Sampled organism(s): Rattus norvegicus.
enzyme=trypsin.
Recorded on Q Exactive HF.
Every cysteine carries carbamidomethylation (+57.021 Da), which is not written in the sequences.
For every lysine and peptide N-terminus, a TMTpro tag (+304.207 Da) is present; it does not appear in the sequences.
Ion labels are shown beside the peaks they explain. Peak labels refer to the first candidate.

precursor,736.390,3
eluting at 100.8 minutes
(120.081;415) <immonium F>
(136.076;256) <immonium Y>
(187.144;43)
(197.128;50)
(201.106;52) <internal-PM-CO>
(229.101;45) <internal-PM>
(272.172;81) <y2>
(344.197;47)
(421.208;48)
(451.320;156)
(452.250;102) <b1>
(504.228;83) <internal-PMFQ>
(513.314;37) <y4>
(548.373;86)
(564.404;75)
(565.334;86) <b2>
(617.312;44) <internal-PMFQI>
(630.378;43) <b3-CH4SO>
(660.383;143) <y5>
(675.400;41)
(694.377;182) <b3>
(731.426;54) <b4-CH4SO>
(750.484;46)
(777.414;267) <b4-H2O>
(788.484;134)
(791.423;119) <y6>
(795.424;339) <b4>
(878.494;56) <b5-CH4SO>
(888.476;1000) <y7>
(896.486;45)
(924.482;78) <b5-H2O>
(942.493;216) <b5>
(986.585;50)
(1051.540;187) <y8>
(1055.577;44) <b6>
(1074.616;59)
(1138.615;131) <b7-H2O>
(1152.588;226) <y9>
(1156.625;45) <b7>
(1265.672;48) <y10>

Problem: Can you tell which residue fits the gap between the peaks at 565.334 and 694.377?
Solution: For a gap of 129.043, the match is glutamate (E), with residue mass 129.043.

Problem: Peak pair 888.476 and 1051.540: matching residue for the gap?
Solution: A residue mass of 163.063, that of tyrosine (Y), matches the observed gap of 163.064.

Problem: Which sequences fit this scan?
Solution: {"M[+15.9949]LETFLTYPMFQIPR": 0.99}

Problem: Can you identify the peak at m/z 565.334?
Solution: The ion observed at m/z 565.334 is b2. It represents the first 2 residues (ML), charge 1+.

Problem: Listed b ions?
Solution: b1, b2, b3, b4, b5, b6 and b7.